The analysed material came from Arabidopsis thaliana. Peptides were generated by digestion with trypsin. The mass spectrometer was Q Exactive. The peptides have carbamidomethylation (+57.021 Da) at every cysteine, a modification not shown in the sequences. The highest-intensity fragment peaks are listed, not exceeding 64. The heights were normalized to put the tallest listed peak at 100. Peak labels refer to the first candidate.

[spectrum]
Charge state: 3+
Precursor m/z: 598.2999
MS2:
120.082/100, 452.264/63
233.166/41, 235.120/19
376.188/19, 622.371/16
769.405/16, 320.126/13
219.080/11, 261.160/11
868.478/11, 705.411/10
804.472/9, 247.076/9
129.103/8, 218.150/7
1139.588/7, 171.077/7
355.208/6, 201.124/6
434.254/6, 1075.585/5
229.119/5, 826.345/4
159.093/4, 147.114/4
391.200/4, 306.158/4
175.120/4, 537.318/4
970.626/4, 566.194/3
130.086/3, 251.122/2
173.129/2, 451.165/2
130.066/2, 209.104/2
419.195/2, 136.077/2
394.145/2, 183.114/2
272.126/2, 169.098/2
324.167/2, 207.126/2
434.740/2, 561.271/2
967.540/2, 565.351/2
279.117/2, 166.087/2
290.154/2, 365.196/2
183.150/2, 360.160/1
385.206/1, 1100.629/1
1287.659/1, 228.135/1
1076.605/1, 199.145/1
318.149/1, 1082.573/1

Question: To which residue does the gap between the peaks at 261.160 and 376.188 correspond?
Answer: gap=115.028; residue=aspartate (D); residue mass=115.027

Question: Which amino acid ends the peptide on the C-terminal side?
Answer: Lysine, K.

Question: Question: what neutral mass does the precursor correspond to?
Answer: It comes to 1791.878 Da, via (m/z − 1.00728) × 3.

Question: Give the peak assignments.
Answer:
147.114  y1
218.150  y2
355.208  y3
452.264  y4
565.351  y5
622.371  y6
769.405  y7
385.206  y7++
868.478  y8
434.740  y8++
967.540  y9
1082.573  y10
1139.588  y11
261.160  b2
376.188  b3
826.345  b7
129.103  y1-H2O
130.086  y1-NH3
201.124  y2-NH3
434.254  y4-H2O
705.411  y7-CH4SO
804.472  y8-CH4SO
233.166  a2
199.145  int. VV
207.126  int. PH-CO
209.104  int. HA
219.080  int. DM-CO
229.119  int. LD
235.120  int. PH
247.076  int. DM
251.122  int. MF-CO
272.126  int. GDV
279.117  int. MF
306.158  int. PHA
318.149  int. M(ox)GI
320.126  int. FGD
360.160  int. LDM
394.145  int. DMF
419.195  int. FGDV
451.165  int. DMFG
120.082  Imm-F

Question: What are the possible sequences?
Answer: FLDMFGDVVM(ox)GIPHAK (prob. 99%)

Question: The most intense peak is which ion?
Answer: The peak at m/z 120.082 is Imm-F: the immonium ion of phenylalanine.

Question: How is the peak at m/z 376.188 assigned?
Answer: The signal at m/z 376.188 corresponds to b3, namely the first 3 residues (FLD), charge 1+.